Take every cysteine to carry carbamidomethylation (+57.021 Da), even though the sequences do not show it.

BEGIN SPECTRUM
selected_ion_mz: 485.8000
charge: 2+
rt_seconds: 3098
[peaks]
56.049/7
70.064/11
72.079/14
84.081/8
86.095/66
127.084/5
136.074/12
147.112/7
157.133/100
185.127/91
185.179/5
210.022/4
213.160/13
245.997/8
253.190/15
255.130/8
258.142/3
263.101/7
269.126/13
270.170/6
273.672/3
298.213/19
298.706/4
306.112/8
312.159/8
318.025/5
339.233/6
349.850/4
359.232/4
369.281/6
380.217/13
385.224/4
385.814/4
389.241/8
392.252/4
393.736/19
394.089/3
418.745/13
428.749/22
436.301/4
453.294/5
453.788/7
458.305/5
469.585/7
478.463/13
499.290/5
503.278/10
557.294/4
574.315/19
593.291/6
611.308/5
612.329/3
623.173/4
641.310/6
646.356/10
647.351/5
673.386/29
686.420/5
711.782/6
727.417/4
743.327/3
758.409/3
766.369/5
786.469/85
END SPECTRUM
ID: AIIVANLEK
Probability correct: 0.99
Chemical formula: C44H79N11O13
Monoisotopic mass: 969.5859 Da
Precursor error: -0.4 ppm
Species: Haloferax mediterranei
Neutral mass: 969.585 Da
Marked peaks:
* 157.133 = a2
* 185.127 = b2
* 786.469 = y7
* 86.095 = imm L/I
* 673.386 = y6
* 298.213 = b3
* 574.315 = y5
* 393.736 = y7^2+
* 72.079 = imm V
* 213.160 = internal IV
* 503.278 = y4
* 389.241 = y3
* 84.081 = imm K-17
* 147.112 = y1
* 557.294 = y5-17
* 385.224 = y7-17^2+
* 258.142 = y2-18

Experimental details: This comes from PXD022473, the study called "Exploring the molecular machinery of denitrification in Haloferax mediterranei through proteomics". The sample is from Haloferax mediterranei ATCC 33500. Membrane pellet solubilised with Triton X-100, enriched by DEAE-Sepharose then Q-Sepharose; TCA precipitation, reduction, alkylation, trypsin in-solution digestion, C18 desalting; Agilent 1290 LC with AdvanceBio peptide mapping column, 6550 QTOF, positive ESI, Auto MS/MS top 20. Experimental condition: strain: R-4 (ATCC 33500); material: membrane fraction (detergent micelles); genotype: wild type; treatment: anaerobic with 50 mM nitrate (denitrifying); time: 6 days anaerobic incubation; medium: 20% salt water with 0.5% yeast extract; extract: Triton X-100 solubilised membrane proteins; method: reversed-phase peptide LC, positive ESI QTOF, Auto MS/MS. Digestion enzyme: trypsin. Fragmentation method: CID.